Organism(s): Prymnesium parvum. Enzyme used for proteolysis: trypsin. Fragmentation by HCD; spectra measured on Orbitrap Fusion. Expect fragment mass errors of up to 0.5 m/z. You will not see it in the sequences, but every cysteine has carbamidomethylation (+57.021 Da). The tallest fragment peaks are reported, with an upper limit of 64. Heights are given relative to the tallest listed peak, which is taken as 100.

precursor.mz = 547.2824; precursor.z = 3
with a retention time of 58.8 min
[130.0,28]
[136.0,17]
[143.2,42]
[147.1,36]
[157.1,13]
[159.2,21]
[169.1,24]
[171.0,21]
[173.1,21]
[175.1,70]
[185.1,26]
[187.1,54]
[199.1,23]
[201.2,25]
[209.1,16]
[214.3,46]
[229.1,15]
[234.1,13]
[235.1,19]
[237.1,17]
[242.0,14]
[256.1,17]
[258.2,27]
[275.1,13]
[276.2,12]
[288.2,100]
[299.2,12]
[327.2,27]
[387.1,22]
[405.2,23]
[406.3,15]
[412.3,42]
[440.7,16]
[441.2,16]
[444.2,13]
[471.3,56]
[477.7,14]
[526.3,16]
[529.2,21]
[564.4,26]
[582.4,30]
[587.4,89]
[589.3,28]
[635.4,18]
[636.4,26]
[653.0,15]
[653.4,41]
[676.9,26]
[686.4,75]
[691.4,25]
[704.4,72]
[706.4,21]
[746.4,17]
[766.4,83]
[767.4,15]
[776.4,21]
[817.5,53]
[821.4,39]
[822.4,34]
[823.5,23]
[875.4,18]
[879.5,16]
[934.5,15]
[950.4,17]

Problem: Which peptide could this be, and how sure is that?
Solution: RTLTDVHIDGEDLR
Assignment confidence: firm, 99%
Lower-ranked matches: nothing close

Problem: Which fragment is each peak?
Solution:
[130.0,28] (?)
[136.0,17] (?)
[143.2,42] (?)
[147.1,36] (?)
[157.1,13] (y1-H2O)
[159.2,21] (?)
[169.1,24] (?)
[171.0,21] (?)
[173.1,21] (?)
[175.1,70] (y1)
[185.1,26] (?)
[187.1,54] (?)
[199.1,23] (?)
[201.2,25] (?)
[209.1,16] (?)
[214.3,46] (?)
[229.1,15] (?)
[234.1,13] (?)
[235.1,19] (?)
[237.1,17] (?)
[242.0,14] (?)
[256.1,17] (?)
[258.2,27] (b2)
[275.1,13] (?)
[276.2,12] (?)
[288.2,100] (y2)
[299.2,12] (?)
[327.2,27] (?)
[387.1,22] (?)
[405.2,23] (?)
[406.3,15] (?)
[412.3,42] (b7²⁺)
[440.7,16] (?)
[441.2,16] (?)
[444.2,13] (?)
[471.3,56] (?)
[477.7,14] (y8²⁺)
[526.3,16] (b9²⁺)
[529.2,21] (?)
[564.4,26] (?)
[582.4,30] (?)
[587.4,89] (b5)
[589.3,28] (y5)
[635.4,18] (y11²⁺)
[636.4,26] (?)
[653.0,15] (?)
[653.4,41] (?)
[676.9,26] (b12²⁺)
[686.4,75] (b6)
[691.4,25] (?)
[704.4,72] (y6)
[706.4,21] (?)
[746.4,17] (?)
[766.4,83] (?)
[767.4,15] (?)
[776.4,21] (?)
[817.5,53] (y7)
[821.4,39] (?)
[822.4,34] (?)
[823.5,23] (?)
[875.4,18] (?)
[879.5,16] (?)
[934.5,15] (?)
[950.4,17] (?)

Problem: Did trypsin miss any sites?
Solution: Missed cleavages: 1; C-terminal to R1.